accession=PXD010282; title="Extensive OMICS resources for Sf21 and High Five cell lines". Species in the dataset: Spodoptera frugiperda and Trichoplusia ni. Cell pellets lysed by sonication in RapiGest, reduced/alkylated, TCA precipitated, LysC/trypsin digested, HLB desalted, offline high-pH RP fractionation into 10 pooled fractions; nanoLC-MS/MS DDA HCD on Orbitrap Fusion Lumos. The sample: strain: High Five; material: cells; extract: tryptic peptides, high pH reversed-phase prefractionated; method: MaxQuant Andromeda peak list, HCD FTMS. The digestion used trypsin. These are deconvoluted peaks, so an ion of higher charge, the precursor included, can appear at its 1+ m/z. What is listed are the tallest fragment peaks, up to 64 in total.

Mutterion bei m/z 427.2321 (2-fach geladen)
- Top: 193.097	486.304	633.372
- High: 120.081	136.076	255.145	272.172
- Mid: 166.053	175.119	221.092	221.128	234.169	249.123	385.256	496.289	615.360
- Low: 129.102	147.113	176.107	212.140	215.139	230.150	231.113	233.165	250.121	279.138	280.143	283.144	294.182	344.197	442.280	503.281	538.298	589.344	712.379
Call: GYFTIPR
Confidence in the match: almost certain, 98%
Monoisotopic mass: 852.4494 Da; Precursor error: +0.3 ppm; Share of listed intensity explained: 87%; Measured neutral mass: 852.450 Da; Stretches of unproven order: G1-Y2
Fragment assignments:
633.372  y5
193.097  a2
486.304  y4
120.081  imm F
136.076  imm Y
272.172  y2
255.145  y2-17
385.256  y3
615.360  y5-18
175.119  y1
221.092  b2
249.123  int. FT
221.128  int. FT-28
231.113  int. FT-18
215.139  int. TI